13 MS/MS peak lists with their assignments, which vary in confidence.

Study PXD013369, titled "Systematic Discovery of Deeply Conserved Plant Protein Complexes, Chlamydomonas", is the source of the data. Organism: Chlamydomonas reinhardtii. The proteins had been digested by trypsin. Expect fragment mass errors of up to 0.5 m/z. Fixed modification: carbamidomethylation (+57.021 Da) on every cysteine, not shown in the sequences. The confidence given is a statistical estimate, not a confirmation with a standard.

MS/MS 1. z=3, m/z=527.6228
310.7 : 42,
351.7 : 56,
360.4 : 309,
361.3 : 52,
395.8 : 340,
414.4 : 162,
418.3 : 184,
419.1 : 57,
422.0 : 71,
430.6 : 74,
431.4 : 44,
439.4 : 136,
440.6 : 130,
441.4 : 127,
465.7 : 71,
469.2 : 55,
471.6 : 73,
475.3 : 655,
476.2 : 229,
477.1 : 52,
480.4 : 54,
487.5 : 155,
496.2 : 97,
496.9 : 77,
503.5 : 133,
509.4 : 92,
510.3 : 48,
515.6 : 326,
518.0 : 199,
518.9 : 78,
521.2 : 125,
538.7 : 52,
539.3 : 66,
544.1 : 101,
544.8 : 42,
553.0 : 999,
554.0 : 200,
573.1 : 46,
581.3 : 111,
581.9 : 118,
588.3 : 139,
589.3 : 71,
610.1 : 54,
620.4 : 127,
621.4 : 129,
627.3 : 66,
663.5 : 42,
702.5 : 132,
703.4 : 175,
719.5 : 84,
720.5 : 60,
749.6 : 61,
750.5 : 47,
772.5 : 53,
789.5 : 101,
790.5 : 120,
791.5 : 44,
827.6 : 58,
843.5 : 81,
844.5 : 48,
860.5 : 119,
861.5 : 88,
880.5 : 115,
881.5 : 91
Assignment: AHALQVVASNLGGWR via the M+2 peak (0.99)
Calculated mass: 1577.8427 Da; Intensity explained: 53%; Bonds covered: 7 of 14
Annotation: b6^2 310.7, b7^2 360.4, b8^2 395.8, y3 418.3, y3 13C 419.1, b9^2 439.4, y4 475.3, y4 13C 476.2, y9^2 480.4, b10-H2O^2 487.5, b10^2 496.2, b11^2 553.0, b12^2 581.3, y5 588.3, y5 13C 589.3, b6 620.4, b7 719.5, y7 789.5, b8 790.5, b8 13C 791.5, y8-NH3 843.5, y8-NH3 13C 844.5, y8 860.5

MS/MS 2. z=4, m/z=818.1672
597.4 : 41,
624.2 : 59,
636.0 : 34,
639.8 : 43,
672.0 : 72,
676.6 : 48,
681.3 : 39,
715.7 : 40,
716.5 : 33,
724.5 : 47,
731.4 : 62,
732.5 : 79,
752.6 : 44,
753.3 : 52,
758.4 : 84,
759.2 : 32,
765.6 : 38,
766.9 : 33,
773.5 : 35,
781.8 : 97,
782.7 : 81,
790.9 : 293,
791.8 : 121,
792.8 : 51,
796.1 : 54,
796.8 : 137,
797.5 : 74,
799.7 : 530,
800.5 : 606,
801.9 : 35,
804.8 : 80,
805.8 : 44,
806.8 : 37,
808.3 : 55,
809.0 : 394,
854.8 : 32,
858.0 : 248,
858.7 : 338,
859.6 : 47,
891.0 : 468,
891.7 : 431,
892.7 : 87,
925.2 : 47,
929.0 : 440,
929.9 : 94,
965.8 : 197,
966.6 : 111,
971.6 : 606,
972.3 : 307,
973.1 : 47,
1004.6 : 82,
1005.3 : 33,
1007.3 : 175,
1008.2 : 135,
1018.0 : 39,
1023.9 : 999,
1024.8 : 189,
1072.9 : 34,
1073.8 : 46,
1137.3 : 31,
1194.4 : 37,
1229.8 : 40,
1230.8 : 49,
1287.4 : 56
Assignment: not identified

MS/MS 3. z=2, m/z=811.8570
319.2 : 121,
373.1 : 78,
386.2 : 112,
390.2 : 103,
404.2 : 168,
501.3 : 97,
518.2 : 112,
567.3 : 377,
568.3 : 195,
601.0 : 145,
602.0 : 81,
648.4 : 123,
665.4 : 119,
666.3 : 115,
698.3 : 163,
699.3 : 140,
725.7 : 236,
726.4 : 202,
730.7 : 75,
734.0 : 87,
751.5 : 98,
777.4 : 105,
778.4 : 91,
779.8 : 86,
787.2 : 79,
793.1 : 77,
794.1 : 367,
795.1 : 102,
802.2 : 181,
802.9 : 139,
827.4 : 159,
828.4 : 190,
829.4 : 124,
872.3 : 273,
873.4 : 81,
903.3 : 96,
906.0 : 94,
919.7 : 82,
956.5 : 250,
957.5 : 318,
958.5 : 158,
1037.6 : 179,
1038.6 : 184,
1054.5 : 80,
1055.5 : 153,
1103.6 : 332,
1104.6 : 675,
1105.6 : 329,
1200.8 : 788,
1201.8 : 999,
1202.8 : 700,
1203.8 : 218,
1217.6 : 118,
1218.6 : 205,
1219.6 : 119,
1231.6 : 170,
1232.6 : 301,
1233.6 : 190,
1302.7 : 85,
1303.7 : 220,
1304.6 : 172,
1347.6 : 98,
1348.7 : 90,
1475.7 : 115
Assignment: GNFAQFEEMYEQK via the M+2 peak (0.95)
Calculated mass: 1619.6926 Da; Intensity explained: 25%; Bonds covered: 9 of 12
Annotation: b3 319.2, b4-NH3 373.1, b4 390.2, y3 404.2, b5-NH3 501.3, b5 518.2, y4 567.3, b6-NH3 648.4, b6 665.4, y5 698.3, y11^2 725.7, b7-NH3 777.4, prec-H2O^2 802.2, y6 827.4, y7 956.5, b9 1054.5, y8 1103.6, b10 1217.6, y9 1231.6, y10 1302.7

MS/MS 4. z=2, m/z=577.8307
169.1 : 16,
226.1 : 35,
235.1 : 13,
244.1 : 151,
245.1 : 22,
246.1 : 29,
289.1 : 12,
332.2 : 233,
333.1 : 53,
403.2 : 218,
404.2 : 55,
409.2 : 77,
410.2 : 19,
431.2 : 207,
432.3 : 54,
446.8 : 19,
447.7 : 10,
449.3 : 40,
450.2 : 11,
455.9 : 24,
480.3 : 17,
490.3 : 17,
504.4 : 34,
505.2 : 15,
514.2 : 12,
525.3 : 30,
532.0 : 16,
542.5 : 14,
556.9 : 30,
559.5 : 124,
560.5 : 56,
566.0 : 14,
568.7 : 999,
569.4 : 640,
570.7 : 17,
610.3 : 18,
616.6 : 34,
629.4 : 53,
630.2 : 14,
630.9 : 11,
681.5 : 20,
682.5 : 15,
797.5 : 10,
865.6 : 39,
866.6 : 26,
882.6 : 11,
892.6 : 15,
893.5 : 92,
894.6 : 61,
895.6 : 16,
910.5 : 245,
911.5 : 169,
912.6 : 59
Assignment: QCAIRPAIPK via the M+1 peak (0.99)
Calculated mass: 1152.6437 Da; Intensity explained: 52%; Bonds covered: 4 of 9
Annotation: y2-H2O 226.1, y2 244.1, a3 332.2, b8^2 455.9, y5 525.3, prec-H2O^2 568.7, b5 629.4, b5 13C 630.2, y6 681.5, y8 865.6, y8 13C 866.6, b8-NH3 893.5, b8-NH3 13C 894.6, b8 910.5, b8 13C 911.5

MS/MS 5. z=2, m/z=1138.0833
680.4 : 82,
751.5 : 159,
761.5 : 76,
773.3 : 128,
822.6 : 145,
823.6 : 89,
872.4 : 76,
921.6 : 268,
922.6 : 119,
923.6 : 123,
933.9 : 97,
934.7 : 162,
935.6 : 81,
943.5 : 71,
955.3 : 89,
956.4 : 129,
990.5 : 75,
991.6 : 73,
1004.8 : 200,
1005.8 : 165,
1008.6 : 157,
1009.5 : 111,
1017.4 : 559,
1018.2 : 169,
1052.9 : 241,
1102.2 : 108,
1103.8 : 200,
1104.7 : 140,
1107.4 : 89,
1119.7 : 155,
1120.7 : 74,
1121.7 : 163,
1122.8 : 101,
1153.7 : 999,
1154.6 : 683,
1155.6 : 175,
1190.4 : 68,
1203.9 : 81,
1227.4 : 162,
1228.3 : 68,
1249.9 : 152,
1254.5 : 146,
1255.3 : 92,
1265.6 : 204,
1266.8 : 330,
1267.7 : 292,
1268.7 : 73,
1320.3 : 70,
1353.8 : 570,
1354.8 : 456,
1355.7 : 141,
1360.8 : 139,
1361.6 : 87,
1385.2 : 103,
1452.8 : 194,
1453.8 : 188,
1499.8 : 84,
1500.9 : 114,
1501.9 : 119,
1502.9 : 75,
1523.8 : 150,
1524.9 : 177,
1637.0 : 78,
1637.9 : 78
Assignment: AVAPGELLAVSLPLAVCYCDR via the M+1 peak (0.99)
Calculated mass: 2273.1548 Da; Intensity explained: 64%; Bonds covered: 12 of 20
Annotation: b8 751.5, y5 773.3, b9 822.6, b9 13C 823.6, y6 872.4, b10 921.6, b10 13C 922.6, y7 943.5, b11-H2O 990.5, y18^2 1017.4, y19^2 1052.9, y20^2 1102.2, b12-H2O 1103.8, b12-H2O 13C 1104.7, b12 1121.7, b12 13C 1122.8, y9 1153.7, y9 13C 1154.6, y10 1266.8, y10 13C 1267.7, y11 1353.8, y11 13C 1354.8, y12 1452.8, y12 13C 1453.8, b16 1501.9, b16 13C 1502.9, y13 1523.8, y13 13C 1524.9, y14 1637.0, y14 13C 1637.9

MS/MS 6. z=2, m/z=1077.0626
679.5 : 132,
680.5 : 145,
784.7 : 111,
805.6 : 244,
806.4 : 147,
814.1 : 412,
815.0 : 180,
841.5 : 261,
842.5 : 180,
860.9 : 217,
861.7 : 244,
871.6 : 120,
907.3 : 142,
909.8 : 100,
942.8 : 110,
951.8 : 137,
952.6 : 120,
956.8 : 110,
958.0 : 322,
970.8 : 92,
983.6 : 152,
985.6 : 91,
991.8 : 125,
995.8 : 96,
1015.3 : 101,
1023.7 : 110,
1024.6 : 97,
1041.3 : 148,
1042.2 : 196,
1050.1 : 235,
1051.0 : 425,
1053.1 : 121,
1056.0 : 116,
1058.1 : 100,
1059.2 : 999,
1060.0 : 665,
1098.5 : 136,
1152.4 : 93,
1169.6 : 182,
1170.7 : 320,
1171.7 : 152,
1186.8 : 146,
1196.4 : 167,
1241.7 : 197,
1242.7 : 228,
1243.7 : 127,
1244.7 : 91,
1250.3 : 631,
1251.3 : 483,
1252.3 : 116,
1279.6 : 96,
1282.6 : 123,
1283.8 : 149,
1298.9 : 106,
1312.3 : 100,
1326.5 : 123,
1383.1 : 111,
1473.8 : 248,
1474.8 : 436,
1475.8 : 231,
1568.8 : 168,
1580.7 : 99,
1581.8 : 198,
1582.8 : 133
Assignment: VAAEVDGEVLGEEFKGYVLK via the M+1 peak (0.60)
Annotation: y14^2 784.7, y8 or b10 983.6, y10 or b12 1169.6, y11 1282.6

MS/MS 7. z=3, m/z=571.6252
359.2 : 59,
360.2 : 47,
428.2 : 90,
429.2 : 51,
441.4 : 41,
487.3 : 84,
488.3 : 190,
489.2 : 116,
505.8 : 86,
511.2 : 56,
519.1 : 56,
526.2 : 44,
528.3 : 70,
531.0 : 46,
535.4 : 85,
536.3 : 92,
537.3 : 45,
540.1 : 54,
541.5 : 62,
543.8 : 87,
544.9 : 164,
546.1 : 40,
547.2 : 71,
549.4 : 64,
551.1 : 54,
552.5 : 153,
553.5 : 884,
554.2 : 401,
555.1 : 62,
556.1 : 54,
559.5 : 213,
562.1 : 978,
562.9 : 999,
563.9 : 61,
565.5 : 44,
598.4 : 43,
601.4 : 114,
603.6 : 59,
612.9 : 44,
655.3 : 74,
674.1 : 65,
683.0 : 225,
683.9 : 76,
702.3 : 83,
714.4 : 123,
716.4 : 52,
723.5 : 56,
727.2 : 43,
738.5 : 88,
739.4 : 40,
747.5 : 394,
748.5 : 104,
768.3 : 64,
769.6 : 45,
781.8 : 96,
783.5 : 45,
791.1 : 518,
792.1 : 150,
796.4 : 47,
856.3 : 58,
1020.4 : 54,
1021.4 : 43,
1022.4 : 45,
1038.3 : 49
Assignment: MSEYEKIETLEAIR via the M+1 peak (0.99)
Calculated mass: 1710.8498 Da; Intensity explained: 23%; Bonds covered: 11 of 13
Annotation: y3 359.2, b7^2 441.4, y4 488.3, b8^2 505.8, b4 511.2, y5 601.4, b10^2 612.9, y11^2 683.0, y6 702.3, y12-H2O^2 738.5, y12^2 747.5, b6 768.3, b13^2 769.6, y13^2 791.1

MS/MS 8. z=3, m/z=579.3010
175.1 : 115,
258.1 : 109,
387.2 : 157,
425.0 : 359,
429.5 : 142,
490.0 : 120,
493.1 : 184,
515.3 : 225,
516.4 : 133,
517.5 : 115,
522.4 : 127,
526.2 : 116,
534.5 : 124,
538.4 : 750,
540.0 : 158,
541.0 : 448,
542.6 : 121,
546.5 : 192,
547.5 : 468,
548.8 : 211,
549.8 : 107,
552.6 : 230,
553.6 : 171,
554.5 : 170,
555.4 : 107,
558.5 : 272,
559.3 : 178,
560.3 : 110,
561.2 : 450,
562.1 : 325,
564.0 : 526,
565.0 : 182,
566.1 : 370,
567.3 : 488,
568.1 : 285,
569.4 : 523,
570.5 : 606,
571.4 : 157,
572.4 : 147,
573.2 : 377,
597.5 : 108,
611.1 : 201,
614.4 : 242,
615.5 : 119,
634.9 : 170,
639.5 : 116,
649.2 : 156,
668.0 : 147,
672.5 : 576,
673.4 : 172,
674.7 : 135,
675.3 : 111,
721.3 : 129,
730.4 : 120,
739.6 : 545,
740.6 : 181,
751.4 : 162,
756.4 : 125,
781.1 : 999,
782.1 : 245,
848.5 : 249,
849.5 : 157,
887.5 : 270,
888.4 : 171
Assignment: TRPICQMPHVKPDR via the M+1 peak (0.99)
Calculated mass: 1733.8818 Da; Intensity explained: 33%; Bonds covered: 8 of 13
Annotation: y1 175.1, b2 258.1, y3 387.2, y7^2 425.0, b8^2 493.1, y4 515.3, b9^2 561.2, prec-H2O^3 573.2, b10^2 611.1, y5 614.4, y5 13C 615.5, y12^2 739.6, y6 751.4, b6 756.4, b13^2 781.1, y7 848.5, y7 13C 849.5, b7 887.5, b7 13C 888.4

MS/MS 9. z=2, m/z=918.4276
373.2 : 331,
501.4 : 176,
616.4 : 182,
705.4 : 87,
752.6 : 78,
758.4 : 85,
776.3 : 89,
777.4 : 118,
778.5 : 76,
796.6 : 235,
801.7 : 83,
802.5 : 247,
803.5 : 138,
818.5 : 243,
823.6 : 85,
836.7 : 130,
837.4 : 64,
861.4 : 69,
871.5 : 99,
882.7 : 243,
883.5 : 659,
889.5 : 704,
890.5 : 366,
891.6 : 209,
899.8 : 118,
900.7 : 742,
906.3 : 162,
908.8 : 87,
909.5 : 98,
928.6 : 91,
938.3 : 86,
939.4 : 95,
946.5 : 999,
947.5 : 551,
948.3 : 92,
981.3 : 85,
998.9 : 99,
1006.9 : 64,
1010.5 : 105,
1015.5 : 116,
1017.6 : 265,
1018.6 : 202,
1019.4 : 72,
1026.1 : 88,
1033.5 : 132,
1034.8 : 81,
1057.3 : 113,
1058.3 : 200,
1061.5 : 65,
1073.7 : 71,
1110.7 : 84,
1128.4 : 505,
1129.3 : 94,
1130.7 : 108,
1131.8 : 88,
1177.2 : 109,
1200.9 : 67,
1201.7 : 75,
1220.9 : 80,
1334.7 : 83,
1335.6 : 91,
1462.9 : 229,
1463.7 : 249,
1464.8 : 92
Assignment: MMIAEELAGSWDQPTR via the M+1 peak (0.99)
Calculated mass: 1833.8390 Da; Intensity explained: 43%; Bonds covered: 7 of 15
Annotation: y3 373.2, y4 501.4, y5 616.4, b6 705.4, y6 802.5, y6 13C 803.5, b7 818.5, a8 861.4, b8-H2O or y7-H2O 871.5, y7 or b8 889.5, b9-H2O or y8-H2O 928.6, y8 946.5, y8 13C 947.5, b10-H2O 1015.5, y9 1017.6, y9 13C 1018.6, b10 1033.5, y10 1130.7, y10 13C 1131.8, b11-H2O 1201.7, b12 1334.7

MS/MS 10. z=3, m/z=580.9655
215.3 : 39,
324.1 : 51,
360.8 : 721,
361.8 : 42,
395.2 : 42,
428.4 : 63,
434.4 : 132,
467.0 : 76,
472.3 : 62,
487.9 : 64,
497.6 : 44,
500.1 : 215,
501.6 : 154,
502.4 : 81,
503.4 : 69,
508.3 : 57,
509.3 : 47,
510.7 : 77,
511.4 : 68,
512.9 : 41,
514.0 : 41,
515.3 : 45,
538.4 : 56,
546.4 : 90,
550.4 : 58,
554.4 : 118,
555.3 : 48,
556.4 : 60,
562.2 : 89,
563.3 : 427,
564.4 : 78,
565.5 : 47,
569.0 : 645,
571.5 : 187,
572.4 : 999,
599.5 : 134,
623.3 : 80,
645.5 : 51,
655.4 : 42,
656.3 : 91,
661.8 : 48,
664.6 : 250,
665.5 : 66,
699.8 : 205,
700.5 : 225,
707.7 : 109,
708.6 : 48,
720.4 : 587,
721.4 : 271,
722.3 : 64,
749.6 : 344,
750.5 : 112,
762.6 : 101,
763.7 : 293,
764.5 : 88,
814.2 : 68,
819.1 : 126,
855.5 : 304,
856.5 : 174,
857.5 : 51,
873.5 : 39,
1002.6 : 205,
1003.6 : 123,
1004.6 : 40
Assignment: EIVACTKAFPDAYVR via the M+1 peak (0.99)
Calculated mass: 1738.8712 Da; Intensity explained: 42%; Bonds covered: 7 of 14
Annotation: a2 215.3, b3-H2O 324.1, y6^2 360.8, b4-H2O 395.2, y7^2 434.4, y13^3 500.1, y4 508.3, b9^2 510.7, y5 623.3, b6-H2O 656.3, y11^2 664.6, y12^2 699.8, y6 720.4, y6 13C 721.4, y13^2 749.6, b8-H2O 855.5, b8-H2O 13C 856.5, b8 873.5, b9-H2O 1002.6, b9-H2O 13C 1003.6

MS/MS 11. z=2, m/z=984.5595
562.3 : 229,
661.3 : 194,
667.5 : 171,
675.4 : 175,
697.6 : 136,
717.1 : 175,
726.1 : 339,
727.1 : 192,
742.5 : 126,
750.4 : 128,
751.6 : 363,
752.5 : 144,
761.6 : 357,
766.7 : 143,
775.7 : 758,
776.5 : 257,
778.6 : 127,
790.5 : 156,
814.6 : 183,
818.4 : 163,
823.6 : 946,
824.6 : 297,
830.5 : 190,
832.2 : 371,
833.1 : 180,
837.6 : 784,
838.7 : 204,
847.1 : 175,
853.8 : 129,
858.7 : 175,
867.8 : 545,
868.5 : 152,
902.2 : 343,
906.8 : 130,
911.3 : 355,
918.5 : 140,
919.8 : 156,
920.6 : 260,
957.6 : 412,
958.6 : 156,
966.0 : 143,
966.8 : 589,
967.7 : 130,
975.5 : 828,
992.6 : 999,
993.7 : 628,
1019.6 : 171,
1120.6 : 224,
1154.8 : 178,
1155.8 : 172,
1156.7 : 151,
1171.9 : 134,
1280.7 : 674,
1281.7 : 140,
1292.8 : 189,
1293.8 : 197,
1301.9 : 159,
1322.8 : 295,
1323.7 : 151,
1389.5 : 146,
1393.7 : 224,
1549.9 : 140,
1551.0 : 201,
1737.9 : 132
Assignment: LLINGRPIDYHTGVIASK via the M+1 peak (0.99)
Calculated mass: 1966.1000 Da; Intensity explained: 34%; Bonds covered: 10 of 17
Annotation: b6 667.5, y7 675.4, b12^2 697.6, b13^2 726.1, b14^2 775.7, y15^2 814.6, b15^2 832.2, b16^2 867.8, b17^2 911.3, y9 975.5, b9 992.6, b9 13C 993.7, b11 1292.8, b12 1393.7, b14 1549.9

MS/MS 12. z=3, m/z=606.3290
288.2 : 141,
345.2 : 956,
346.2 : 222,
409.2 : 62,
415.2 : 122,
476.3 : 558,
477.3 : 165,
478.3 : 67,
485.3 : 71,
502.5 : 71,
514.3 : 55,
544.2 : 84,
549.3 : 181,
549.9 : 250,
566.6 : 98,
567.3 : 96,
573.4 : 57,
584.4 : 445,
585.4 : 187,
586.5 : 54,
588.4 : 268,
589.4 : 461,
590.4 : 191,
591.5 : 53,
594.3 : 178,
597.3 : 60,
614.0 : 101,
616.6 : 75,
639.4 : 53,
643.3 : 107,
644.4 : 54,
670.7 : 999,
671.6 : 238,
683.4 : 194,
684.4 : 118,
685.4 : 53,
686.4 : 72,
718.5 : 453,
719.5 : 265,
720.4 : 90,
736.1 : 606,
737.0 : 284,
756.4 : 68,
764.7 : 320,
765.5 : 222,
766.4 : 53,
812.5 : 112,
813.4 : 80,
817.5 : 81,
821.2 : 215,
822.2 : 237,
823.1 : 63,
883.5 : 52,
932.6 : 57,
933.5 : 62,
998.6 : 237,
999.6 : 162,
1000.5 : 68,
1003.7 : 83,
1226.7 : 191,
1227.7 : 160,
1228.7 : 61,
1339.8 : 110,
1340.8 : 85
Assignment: TALQAVVEADVELMGLR via the M+2 peak (0.99)
Calculated mass: 1813.9608 Da; Intensity explained: 72%; Bonds covered: 13 of 16
Annotation: y2 288.2, y3 345.2, y7^2 409.2, y4 476.3, y4 13C 477.3, b5 485.3, y9^2 502.5, b11^2 549.3, y10^2 566.6, b6 584.4, b6 13C 585.4, y5 589.4, y5 13C 590.4, b12^2 614.0, y11^2 616.6, b13^2 670.7, b7 683.4, y6 718.5, y6 13C 719.5, b14^2 736.1, b15^2 764.7, b8 812.5, y7 817.5, b16^2 821.2, y15^2 822.2, b9 883.5, y8 932.6, b10 998.6, b10 13C 999.6, y9 1003.7, b12 1226.7, b12 13C 1227.7, b13 1339.8, b13 13C 1340.8

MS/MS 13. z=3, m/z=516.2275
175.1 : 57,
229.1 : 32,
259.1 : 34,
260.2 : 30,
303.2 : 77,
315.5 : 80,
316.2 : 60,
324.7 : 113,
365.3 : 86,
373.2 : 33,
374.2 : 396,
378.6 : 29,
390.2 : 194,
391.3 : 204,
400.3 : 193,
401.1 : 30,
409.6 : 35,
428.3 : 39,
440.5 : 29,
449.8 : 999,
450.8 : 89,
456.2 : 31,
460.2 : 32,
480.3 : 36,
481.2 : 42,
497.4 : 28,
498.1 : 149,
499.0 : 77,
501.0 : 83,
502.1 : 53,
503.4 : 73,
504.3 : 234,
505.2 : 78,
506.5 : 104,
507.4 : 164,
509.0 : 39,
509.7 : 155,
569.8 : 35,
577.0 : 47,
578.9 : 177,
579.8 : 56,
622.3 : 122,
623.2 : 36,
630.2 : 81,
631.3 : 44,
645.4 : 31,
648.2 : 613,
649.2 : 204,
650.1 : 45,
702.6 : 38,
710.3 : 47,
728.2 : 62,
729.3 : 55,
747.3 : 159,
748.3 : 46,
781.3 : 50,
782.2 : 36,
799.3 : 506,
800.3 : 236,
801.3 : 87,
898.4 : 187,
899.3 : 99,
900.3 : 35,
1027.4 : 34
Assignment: CFGFDTAVEESQR via the M+1 peak (0.99)
Calculated mass: 1544.6566 Da; Intensity explained: 67%; Bonds covered: 8 of 12
Annotation: y1 175.1, y2 303.2, y5^2 324.7, y3-NH3 373.2, y6^2 374.2, y3 390.2, b7-H2O^2 391.3, b7^2 400.3, b8^2 449.8, y8^2 460.2, b10^2 578.9, b11^2 622.3, y5-H2O 630.2, y5 648.2, y5 13C 649.2, b6-H2O 710.3, b6 728.2, y6 747.3, y6 13C 748.3, b7-H2O 781.3, b7 799.3, b7 13C 800.3, b8 898.4, b8 13C 899.3, b9 1027.4